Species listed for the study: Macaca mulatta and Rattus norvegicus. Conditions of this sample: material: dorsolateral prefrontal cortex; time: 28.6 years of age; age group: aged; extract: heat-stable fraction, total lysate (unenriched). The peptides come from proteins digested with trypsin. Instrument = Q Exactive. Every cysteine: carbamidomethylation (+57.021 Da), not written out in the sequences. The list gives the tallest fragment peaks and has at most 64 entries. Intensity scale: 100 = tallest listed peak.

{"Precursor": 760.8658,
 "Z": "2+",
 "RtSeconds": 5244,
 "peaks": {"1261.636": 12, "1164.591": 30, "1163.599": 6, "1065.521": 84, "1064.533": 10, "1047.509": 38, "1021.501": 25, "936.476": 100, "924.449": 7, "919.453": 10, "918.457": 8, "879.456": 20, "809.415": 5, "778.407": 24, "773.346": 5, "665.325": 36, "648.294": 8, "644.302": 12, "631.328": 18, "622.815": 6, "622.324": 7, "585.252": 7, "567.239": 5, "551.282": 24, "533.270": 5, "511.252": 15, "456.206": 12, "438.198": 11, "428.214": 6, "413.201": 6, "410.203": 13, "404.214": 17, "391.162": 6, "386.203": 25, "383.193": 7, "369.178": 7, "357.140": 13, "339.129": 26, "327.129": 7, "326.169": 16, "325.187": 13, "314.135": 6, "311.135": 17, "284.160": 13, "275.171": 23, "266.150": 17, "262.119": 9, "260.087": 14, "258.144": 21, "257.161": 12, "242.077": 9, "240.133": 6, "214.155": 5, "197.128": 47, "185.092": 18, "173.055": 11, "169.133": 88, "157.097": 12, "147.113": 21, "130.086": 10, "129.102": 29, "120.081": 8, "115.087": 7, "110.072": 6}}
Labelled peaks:
m/z 147.113: y1 +K
m/z 275.171: y2 +Q
m/z 404.214: y3 +E
m/z 551.282: y4 +F
m/z 665.325: y5 +N
m/z 778.407: y6 +I
m/z 879.456: y7 +T
m/z 936.476: y8 +G
m/z 1065.521: y9 +Q[Deamidated]
m/z 1164.591: y10 +V
m/z 1261.636: y11 +P
m/z 631.328: y11++
m/z 173.055: b2 +GD
m/z 260.087: b3 +S
m/z 357.140: b4 +P
m/z 456.206: b5 +V
m/z 585.252: b6 +Q[Deamidated]
m/z 129.102: y1-H2O
m/z 130.086: y1-NH3
m/z 257.161: y2-H2O
m/z 258.144: y2-NH3
m/z 386.203: y3-H2O
m/z 533.270: y4-H2O
m/z 648.294: y5-NH3
m/z 919.453: y8-NH3
m/z 1047.509: y9-H2O
m/z 622.324: y11-H2O++
m/z 622.815: y11-NH3++
m/z 242.077: b3-H2O
m/z 339.129: b4-H2O
m/z 438.198: b5-H2O
m/z 567.239: b6-H2O
m/z 428.214: a5
m/z 157.097: int. SP-CO
m/z 169.133: int. PV-CO
m/z 185.092: int. SP
m/z 197.128: int. PV
m/z 262.119: int. NF
m/z 266.150: int. SPV-H2O
m/z 284.160: int. SPV
m/z 326.169: int. PVQ[Deamidated]
m/z 383.193: int. PVQ[Deamidated]G
m/z 391.162: int. NFE
m/z 413.201: int. SPVQ[Deamidated]
m/z 120.081: F immonium
Suggested sequence: GDSPVQ[Deamidated]GTINFEQK
P(correct): 99%
Modifications: deamidation on Q6
Precursor error: +1.0 ppm
Intensity explained: 84%
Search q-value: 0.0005
From protein: Superoxide dismutase [Cu-Zn] (SOD1, Q8HXQ0)